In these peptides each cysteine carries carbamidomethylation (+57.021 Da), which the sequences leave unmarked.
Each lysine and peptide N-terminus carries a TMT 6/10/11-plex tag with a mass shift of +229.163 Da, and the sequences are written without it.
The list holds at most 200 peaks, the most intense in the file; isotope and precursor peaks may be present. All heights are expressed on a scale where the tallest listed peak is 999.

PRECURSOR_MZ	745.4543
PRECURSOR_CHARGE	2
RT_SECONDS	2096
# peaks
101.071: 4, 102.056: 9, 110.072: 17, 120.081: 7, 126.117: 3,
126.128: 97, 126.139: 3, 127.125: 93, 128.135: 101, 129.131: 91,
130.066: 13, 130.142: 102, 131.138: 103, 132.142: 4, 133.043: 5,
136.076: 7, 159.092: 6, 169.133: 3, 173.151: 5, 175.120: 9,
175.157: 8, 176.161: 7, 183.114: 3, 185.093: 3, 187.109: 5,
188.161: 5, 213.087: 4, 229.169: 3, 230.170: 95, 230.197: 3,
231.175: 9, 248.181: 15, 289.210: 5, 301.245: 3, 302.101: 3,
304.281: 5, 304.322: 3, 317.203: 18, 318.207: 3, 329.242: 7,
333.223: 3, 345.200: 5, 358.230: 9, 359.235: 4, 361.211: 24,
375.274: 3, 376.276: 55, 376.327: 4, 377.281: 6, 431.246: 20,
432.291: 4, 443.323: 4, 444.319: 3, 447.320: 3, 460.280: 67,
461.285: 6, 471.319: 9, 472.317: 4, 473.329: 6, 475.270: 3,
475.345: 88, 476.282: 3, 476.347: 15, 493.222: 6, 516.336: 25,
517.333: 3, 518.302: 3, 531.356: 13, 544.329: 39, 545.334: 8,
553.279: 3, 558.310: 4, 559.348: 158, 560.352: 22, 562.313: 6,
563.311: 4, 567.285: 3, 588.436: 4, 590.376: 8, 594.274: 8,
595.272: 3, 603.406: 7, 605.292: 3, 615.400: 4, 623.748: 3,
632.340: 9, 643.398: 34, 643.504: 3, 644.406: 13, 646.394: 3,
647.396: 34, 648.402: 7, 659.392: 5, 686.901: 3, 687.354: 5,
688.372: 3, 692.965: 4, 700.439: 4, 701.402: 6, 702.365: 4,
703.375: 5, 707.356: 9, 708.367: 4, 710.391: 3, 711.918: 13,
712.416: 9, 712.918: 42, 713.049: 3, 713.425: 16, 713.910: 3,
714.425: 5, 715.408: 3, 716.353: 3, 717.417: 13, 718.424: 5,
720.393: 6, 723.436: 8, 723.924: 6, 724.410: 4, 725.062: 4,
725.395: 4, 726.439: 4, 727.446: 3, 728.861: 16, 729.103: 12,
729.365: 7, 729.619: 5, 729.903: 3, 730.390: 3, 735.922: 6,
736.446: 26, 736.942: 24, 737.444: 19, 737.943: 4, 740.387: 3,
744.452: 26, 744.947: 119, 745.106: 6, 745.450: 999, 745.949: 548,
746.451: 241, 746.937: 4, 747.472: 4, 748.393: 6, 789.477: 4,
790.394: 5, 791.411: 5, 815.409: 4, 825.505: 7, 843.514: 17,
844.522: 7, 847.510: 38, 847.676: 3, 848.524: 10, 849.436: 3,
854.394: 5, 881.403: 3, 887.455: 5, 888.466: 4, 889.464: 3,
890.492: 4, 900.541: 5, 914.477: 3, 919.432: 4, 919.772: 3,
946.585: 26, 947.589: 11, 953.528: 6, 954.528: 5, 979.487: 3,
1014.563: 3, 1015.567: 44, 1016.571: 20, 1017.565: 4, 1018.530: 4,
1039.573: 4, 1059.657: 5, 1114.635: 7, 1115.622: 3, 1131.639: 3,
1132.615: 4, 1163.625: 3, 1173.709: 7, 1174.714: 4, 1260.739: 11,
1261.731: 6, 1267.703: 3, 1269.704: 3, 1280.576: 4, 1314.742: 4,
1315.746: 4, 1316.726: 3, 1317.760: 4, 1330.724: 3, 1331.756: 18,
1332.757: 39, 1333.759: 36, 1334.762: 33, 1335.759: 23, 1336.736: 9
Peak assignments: 745.450 [prec++] | 745.949 [prec++ iso1] | 746.451 [prec++ iso2] | 131.138 [reporter] | 130.142 [reporter] | 128.135 [reporter] | 126.128 [reporter] | 230.170 [tag ion] | 127.125 [reporter] | 129.131 [reporter] | 475.345 [y2] | 376.276 [y1] | 1015.567 [b8] | 544.329 [b3] | 847.510 [y6] | 643.398 [b4] | 647.396 [y4] | 946.585 [y7] | 736.446 [prec-H2O++] | 516.336 [a3] | 736.942 [prec-H2O++ iso1] | 431.246 [b2] | 1016.571 [b8 iso1] | 737.444 [prec-H2O++ iso2] | 317.203 [b1] | 843.514 [b6] | 476.347 [y2 iso1] | 644.406 [b4 iso1] | 947.589 [y7 iso1] | 231.175 [tag ion iso1] | 545.334 [b3 iso1] | 590.376 [y3] | 648.402 [y4 iso1] | 825.505 [b6-H2O] | 844.522 [b6 iso1] | 1173.709 [y9] | 1114.635 [b9] | 377.281 [y1 iso1] | 1059.657 [y8] | 289.210 [a1] | 900.541 [b7] | 615.400 [a4] | 726.439 [b5-H2O] | 737.943 [prec-H2O++ iso3] | 1174.714 [y9 iso1] | 132.142 [reporter iso1] | 727.446 [b5-H2O iso1] | 126.117 [reporter] | 318.207 [b1 iso1]
Match: SNIVTVGDVK [secure]
PTMs: only the fixed ones
Elemental formula: C60[13C]8H118N14[15N]2O20
Precursor error: +1.5 ppm
Bond coverage: 8 of 9
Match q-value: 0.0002
Protein match: Utrophin (Utrn, G3V7L1)
Organism: Rattus norvegicus
Neutral mass: 1488.894 Da

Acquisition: Taxon: Rattus norvegicus. Digestion was done with trypsin. Fragmentation was carried out by HCD, with Q Exactive HF as the instrument.